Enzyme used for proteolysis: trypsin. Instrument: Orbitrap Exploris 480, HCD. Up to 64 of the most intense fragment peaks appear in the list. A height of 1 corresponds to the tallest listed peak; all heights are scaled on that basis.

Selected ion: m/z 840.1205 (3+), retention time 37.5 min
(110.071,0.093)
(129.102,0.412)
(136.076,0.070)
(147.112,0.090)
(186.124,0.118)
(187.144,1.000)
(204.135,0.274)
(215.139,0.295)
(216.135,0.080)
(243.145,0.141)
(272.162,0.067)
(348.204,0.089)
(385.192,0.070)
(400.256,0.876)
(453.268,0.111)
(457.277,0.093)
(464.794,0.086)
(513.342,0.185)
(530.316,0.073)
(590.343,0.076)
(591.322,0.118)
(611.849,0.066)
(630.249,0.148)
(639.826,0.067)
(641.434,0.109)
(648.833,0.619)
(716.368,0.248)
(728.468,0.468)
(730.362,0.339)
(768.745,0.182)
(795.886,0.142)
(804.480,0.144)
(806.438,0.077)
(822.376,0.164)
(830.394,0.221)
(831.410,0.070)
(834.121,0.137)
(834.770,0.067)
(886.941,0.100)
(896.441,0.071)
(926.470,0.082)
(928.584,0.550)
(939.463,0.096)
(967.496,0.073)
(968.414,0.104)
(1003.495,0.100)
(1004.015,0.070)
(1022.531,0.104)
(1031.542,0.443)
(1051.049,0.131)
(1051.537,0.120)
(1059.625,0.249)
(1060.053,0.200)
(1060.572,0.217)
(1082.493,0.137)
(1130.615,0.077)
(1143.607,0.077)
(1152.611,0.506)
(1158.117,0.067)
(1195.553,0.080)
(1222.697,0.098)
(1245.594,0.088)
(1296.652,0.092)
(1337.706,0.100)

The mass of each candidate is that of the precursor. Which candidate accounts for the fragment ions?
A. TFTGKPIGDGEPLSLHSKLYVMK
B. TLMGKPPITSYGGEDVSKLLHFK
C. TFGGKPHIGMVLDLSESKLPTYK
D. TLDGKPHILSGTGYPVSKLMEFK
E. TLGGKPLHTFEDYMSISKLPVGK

E

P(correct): 99%
Fragment matches:
- y1 +K, 147.112
- y2 +G, 204.135
- y4 +PV, 400.256
- y5 +L, 513.342
- y6 +K, 641.434
- y7 +S, 728.468
- y9 +SI, 928.584
- y9^2, 464.794
- y10 +M, 1059.625
- y10^2, 530.316
- y11 +Y, 1222.697
- y11^2, 611.849
- y12 +D, 1337.706
- y16^2, 926.470
- y18^2 +PL, 1031.542
- y21^2 +GGK, 1152.611
- y21^3, 768.745
- y22^3 +L, 806.438
- b2 +TL, 215.139
- b3 +G, 272.162
- b5 +GK, 457.277
- b8 +PLH, 804.480
- b9^2 +T, 453.268
- b11^2 +FE, 591.322
- b12 +D, 1296.652
- b12^2, 648.833
- b13^2 +Y, 730.362
- b14^2 +M, 795.886
- b17^2 +SIS, 939.463
- b18^2 +K, 1003.495
- b19^2 +L, 1060.053
- b21^2 +PV, 1158.117
- y1-H2O, 129.102
- y2-H2O, 186.124
- y18-H2O^2, 1022.531
- y21-H2O^2, 1143.607
- b12-H2O^2, 639.826
- b15-H2O^2, 830.394
- b16-H2O^2, 886.941
- b19-H2O^2, 1051.049
- b19-NH3^2, 1051.537
- a2, 187.144
- precursor-H2O^3, 834.121
- SK internal, 216.135
- GGK internal, 243.145
- PLH internal, 348.204
- imm. H, 110.071
- imm. Y, 136.076